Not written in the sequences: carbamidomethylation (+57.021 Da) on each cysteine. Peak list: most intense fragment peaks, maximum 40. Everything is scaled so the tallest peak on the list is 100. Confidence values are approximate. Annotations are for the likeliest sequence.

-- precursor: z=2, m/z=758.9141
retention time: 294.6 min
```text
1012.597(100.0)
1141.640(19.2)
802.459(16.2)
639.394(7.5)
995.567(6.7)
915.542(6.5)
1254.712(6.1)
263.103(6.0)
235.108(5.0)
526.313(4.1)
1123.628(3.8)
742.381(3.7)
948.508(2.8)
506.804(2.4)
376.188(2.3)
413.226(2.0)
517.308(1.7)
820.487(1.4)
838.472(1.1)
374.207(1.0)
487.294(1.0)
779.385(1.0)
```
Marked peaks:
m/z 235.108: a2
m/z 263.103: b2
m/z 374.207: int. PLY
m/z 376.188: b3
m/z 413.226: y3
m/z 487.294: int. PLYL
m/z 506.804: y8(2+)
m/z 526.313: y4
m/z 639.394: y5
m/z 802.459: y6
m/z 915.542: y7
m/z 995.567: y8-NH3
m/z 1012.597: y8
m/z 1123.628: y9-H2O
m/z 1141.640: y9
Putative peptide: DFLEPLYLLTHR
How sure: very high
Other candidates: none
PTMs: none
Calculated mass: 1515.8086 Da
Error: +3.3 ppm
Matched intensity: 91%
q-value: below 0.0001
Protein: Importin-beta N-terminal domain-containing protein (BN1205_063990, V4ZJA7)
Measured neutral mass: 1515.814 Da

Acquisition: The study's record names Homo sapiens and Toxoplasma gondii RH. The digesting enzyme was trypsin. What were the spectra measured on? Q Exactive HF.